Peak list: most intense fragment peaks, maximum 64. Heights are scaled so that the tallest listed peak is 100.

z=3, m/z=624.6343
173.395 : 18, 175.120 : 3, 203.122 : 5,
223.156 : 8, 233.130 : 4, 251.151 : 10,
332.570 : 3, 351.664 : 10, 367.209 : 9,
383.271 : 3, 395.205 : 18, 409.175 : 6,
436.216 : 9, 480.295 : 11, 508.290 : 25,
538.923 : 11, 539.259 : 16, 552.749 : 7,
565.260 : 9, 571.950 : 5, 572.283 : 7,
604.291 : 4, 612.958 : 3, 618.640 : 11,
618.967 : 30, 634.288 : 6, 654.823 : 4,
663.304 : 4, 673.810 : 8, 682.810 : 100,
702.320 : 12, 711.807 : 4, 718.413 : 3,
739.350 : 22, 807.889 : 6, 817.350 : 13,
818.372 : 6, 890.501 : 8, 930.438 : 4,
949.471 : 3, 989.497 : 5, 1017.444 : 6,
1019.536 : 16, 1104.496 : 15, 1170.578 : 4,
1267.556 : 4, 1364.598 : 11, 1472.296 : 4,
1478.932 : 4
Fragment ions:
m/z 175.120: y1
m/z 223.156: internal HI-CO
m/z 251.151: internal HI
m/z 351.664: y6++
m/z 367.209: a4
m/z 395.205: b4
m/z 409.175: y7++
m/z 436.216: y4
m/z 480.295: a5
m/z 508.290: b5
m/z 538.923: y14+++
m/z 539.259: y14+++ iso1
m/z 552.749: y10++
m/z 565.260: y5
m/z 571.950: y15+++
m/z 572.283: y15+++ iso1
m/z 618.640: precursor-H2O+++
m/z 618.967: precursor-NH3+++
m/z 634.288: y11++
m/z 663.304: internal PYSSLD
m/z 673.810: y12-H2O++
m/z 682.810: y12++
m/z 702.320: y6
m/z 739.350: y13++
m/z 807.889: y14++
m/z 817.350: y7
m/z 930.438: y8
m/z 1017.444: y9
m/z 1104.496: y10
m/z 1170.578: b11
m/z 1267.556: y11
m/z 1364.598: y12
Potential peptides:
#1 GTVHIPYSSLDHESSSR | 0.99
Modified residues: none | Chemical formula: C79H122N24O29 | Calculated monoisotopic mass: 1870.8810 Da | Bond coverage: 13 of 16 | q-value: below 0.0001 | Species: Ferrimicrobium acidiphilum | Measured neutral mass: 1870.881 Da | Specificity: one end was not made by the enzyme | Order not shown by the fragments: G1-T2

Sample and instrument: The sample originates from Ferrimicrobium acidiphilum DSM 19497. Recorded for this sample: run type: fraction series; strain: DSM 19497; material: cells; fraction: basic reverse phase fraction 08. Protein digestion was performed with trypsin. Recorded with HCD fragmentation (instrument: Orbitrap Fusion).